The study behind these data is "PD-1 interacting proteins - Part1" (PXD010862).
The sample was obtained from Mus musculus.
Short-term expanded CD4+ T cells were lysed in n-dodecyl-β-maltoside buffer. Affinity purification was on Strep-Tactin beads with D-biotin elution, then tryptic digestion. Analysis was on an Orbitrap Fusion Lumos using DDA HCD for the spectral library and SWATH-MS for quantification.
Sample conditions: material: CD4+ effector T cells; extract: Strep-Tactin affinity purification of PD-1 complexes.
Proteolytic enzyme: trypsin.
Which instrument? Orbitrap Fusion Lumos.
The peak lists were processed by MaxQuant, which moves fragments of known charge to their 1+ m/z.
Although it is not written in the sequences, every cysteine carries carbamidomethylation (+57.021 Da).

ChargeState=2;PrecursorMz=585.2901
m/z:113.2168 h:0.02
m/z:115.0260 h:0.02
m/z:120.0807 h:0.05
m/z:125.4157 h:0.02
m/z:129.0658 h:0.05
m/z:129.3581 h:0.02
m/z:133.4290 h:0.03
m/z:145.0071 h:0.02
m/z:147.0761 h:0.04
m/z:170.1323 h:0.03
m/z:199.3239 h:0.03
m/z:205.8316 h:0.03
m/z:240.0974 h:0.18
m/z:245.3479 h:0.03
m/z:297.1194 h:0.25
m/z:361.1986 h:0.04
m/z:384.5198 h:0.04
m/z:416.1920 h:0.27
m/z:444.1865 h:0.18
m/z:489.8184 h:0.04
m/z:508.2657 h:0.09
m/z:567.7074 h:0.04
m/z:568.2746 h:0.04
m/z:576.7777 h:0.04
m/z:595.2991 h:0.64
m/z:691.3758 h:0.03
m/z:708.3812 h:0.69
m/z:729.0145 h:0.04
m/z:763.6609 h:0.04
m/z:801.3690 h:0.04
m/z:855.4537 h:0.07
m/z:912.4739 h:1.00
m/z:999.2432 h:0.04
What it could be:
1. EQGFLSFWR 99%
Elemental formula: C56H76N14O14; Mass error: -0.8 ppm; Intensity explained: 77%; Bond coverage: 6 of 8; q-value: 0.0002; Organism: Mus musculus; Order not fixed by the main ion series: E1-Q2, W8-R9
Marked peaks:
y2 361.1986
y3 508.2657
y4 595.2991
y5 708.3812
y6 855.4537
y7 912.4739
b2-18 240.0974
b3-18 297.1194
b4-18 444.1865
prec-17^2 576.7777
imm F 120.0807